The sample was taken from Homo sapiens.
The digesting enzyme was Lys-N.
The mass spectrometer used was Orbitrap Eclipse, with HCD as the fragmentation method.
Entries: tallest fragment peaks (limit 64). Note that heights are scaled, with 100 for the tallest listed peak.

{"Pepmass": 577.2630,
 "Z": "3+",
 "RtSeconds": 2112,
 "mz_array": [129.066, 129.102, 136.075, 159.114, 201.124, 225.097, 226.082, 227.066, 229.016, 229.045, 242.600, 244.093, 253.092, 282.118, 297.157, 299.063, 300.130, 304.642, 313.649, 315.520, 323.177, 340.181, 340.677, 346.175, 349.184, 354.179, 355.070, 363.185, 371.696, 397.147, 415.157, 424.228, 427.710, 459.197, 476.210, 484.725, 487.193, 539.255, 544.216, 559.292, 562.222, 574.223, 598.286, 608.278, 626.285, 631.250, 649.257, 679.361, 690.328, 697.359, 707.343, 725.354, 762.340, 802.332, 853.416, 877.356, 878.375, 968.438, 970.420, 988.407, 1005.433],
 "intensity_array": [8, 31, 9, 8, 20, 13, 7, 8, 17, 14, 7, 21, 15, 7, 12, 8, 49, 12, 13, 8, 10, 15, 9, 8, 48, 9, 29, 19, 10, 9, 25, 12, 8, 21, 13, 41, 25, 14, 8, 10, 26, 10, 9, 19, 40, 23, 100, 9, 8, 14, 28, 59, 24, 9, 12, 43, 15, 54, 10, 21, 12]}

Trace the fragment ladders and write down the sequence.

Precursor (3+) at m/z 577.2630: neutral mass 1728.767 Da.

y series, C-terminal residue first, counted from water plus a proton (19.018):
y? 300.130: +281.112 = residues left unassigned
y? 415.157: +115.027 = D
y? 562.222: +147.065 = F
y? 649.257: +87.035 = S
y? 762.340: +113.083 = L/I
y? 877.356: +115.016 = D
y? 1005.433: +128.077 = Q
Intact peptide (MH+) less the final y ion: 724.34 = residues left unassigned

The b ions, taken from the N-terminus, build up from a proton (1.007):
b? 323.177: +322.170 = residues left unassigned
b? 424.228: +101.051 = T
b? 539.255: +115.027 = D
b? 626.285: +87.030 = S
b? 725.354: +99.069 = V
b? 853.416: +128.062 = Q
b? 968.438: +115.022 = D

These steps get as far as [gap 322.170]TDSVQDLSFD[gap 281.112], leaving the gaps open. L is written for L/I.

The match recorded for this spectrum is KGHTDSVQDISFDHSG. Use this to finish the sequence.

KGH weighs 322.175, for the gap of 322.170.
HSG weighs 281.112, for the gap of 281.112.
Whole peptide: calculated 1728.770 Da, measured 1728.767.

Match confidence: high, 99%
Fragment assignments: 201.12 internal-IS; 225.10 internal-HS; 244.09 internal-QD; 253.09 internal-DH; 282.12 y3-H2O; 300.13 y3; 304.64 b6-H2O++; 313.65 b6++; 323.18 b3; 354.18 b7-H2O++; 363.19 b7++; 397.15 y4-H2O; 415.16 y4; 424.23 b4; 476.21 b9-NH3++; 484.73 b9++; 487.19 internal-SFDH; 539.26 b5; 544.22 y5-H2O; 562.22 y5; 608.28 b6-H2O; 626.29 b6; 631.25 y6-H2O; 649.26 y6; 697.36 a7; 707.34 b7-H2O; 725.35 b7; 762.34 y7; 853.42 b8; 877.36 y8; 968.44 b9; 988.41 y9-NH3; 1005.43 y9